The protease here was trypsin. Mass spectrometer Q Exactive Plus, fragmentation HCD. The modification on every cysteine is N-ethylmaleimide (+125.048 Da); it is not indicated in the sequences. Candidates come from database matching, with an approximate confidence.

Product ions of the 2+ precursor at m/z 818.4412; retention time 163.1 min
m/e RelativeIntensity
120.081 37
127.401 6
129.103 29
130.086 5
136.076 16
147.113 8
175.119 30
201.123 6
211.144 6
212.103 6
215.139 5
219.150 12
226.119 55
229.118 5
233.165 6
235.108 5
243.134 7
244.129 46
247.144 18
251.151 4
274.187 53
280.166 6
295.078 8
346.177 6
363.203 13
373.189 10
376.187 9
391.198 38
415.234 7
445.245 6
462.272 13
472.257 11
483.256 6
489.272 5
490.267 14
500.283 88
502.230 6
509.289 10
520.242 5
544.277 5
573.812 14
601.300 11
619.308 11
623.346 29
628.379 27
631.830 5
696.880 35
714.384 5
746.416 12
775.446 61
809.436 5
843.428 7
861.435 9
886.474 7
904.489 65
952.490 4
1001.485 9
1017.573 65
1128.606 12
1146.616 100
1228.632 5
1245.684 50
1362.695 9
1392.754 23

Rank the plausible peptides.
GSVFVELEFKPEVR - 99%

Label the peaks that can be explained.
120.081 = imm F, 175.119 = y1, 201.123 = VE-CO internal, 215.139 = EL-CO internal, 219.150 = VF-CO internal, 226.119 = b3-H2O, 229.118 = VE internal, 243.134 = EL internal, 244.129 = b3, 247.144 = VF internal, 274.187 = y2, 363.203 = a4, 373.189 = b4-H2O, 376.187 = FVE internal, 391.198 = b4, 462.272 = a5, 472.257 = b5-H2O, 483.256 = y4-NH3, 489.272 = FVEL internal, 490.267 = b5, 500.283 = y4, 509.289 = y8²⁺, 573.812 = y9²⁺, 601.300 = b6-H2O, 619.308 = b6, 623.346 = y10²⁺, 628.379 = y5, 696.880 = y11²⁺, 714.384 = b7-H2O, 746.416 = y12²⁺, 775.446 = y6, 809.436 = p-H2O²⁺, 843.428 = b8-H2O, 861.435 = b8, 886.474 = y7-H2O, 904.489 = y7, 1017.573 = y8, 1128.606 = y9-H2O, 1146.616 = y9, 1245.684 = y10, 1362.695 = b12, 1392.754 = y11

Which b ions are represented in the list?
b3, b4, b5, b6, b8 and b12.

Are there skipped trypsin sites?
No.

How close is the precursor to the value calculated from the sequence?
By calculation the m/z is 818.4407, which means an error of +0.6 ppm.